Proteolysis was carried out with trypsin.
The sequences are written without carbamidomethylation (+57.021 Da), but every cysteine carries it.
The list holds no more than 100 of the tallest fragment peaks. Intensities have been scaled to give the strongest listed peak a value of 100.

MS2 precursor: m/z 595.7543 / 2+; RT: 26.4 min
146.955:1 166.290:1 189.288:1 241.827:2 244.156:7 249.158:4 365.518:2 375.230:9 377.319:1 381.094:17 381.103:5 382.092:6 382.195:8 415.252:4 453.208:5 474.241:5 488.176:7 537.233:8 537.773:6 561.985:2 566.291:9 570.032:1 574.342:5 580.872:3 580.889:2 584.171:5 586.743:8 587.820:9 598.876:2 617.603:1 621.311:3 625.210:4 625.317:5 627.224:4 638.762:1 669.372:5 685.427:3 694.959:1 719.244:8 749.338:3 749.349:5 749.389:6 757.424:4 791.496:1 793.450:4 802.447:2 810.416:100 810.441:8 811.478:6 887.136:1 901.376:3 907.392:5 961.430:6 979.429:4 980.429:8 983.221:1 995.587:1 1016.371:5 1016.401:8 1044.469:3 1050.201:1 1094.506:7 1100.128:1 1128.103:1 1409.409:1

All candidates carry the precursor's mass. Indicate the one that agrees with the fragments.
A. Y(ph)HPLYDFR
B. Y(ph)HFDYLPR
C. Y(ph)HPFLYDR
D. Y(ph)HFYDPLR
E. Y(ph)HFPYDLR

C
In terms of matched b and y ions, the counts are 4 for A, 4 for B, 8 for C, 4 for D and 6 for E.

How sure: near certain
Ion assignments:
453.208 y3 +YDR
566.291 y4 +L
810.416 y6 +PF
474.241 y7++ +H
381.094 b2 +Y(ph)H
625.210 b4 +PF
901.376 b6 +LY
1016.401 b7 +D
586.743 precursor-H2O++